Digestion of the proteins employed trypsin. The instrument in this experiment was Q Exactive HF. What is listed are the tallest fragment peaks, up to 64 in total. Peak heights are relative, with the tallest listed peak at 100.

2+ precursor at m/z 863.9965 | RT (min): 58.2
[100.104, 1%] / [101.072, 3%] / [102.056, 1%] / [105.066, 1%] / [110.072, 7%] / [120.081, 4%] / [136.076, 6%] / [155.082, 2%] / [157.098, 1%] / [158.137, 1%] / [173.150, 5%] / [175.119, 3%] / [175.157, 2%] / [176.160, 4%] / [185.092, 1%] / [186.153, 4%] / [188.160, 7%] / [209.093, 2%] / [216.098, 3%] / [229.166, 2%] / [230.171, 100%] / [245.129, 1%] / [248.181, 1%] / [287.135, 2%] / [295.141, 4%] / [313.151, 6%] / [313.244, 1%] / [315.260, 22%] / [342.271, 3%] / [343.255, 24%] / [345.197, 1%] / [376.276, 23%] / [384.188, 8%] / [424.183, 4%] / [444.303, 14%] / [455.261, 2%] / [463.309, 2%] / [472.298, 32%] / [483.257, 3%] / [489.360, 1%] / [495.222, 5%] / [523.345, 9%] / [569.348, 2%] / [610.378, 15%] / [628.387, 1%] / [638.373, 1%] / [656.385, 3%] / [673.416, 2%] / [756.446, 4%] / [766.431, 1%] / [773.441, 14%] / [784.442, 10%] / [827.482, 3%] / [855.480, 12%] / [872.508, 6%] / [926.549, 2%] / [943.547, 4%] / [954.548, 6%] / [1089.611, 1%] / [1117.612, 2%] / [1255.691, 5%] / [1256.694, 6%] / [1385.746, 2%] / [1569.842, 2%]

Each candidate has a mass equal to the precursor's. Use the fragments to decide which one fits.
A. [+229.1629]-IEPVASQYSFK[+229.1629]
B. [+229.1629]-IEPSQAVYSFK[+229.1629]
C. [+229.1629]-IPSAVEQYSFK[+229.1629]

Best fit: B

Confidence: 99%
Peak labels: 376.276 -> y1, 523.345 -> y2, 610.378 -> y3, 773.441 -> y4, 872.508 -> y5, 943.547 -> y6, 1255.691 -> y9, 343.255 -> b1, 472.298 -> b2, 569.348 -> b3, 656.385 -> b4, 784.442 -> b5, 855.480 -> b6, 954.548 -> b7, 1117.612 -> b8, 638.373 -> b4-H2O, 766.431 -> b5-H2O, 315.260 -> a1, 444.303 -> a2, 628.387 -> a4, 756.446 -> a5, 827.482 -> a6, 926.549 -> a7, 1089.611 -> a8, 157.098 -> internal-PS-CO, 185.092 -> internal-PS, 216.098 -> internal-SQ, 287.135 -> internal-SQA, 295.141 -> internal-PSQ-H2O, 313.151 -> internal-PSQ, 384.188 -> internal-PSQA, 483.257 -> internal-PSQAV, 101.072 -> imm Q, 102.056 -> imm E, 120.081 -> imm F, 136.076 -> imm Y, 230.171 -> tag ion, 1256.694 -> y9 M+1